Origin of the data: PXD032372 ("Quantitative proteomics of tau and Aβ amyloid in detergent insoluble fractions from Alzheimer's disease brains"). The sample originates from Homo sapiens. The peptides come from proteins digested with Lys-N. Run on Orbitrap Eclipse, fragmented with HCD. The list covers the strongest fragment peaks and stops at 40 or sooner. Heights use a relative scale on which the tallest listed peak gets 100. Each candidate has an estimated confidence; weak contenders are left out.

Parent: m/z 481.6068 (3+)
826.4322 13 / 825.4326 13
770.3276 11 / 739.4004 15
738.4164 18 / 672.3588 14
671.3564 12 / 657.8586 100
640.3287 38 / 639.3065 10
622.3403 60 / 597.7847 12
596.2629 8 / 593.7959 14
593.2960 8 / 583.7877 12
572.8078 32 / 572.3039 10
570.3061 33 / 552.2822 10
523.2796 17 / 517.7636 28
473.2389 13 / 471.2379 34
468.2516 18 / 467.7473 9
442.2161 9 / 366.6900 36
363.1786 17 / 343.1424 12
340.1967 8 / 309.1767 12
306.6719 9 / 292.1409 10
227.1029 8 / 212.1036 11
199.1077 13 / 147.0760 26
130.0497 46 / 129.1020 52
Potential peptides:
* KAVVVVDDRGRATG (confidence 90%)
Modified residues: none | Precursor mass error: -1.1 ppm | Share of listed intensity explained: 29% | Backbone bonds with an ion: 5 of 13 | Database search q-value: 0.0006 | From protein: Paraspeckle component 1 (PSPC1, Q8WXF1) | Location: 184-197 | Organism: Homo sapiens | Neutral mass: 1441.799 Da | Order not fixed by the main ion series: V4-D7, R9-G14
Labelled peaks: 309.1767 y6++, 366.6900 y7++, 572.8078 y11++, 622.3403 y12++, 657.8586 y13++
Likely interfering peptide: KPNMVTPGHAC(cam)TQ/3 at m/z 480.90, with 147.0760 y1, 340.1967 b3, 471.2379 b4, 570.3061 b5, 671.3564 b6, 770.3276 y7, 825.4326 b8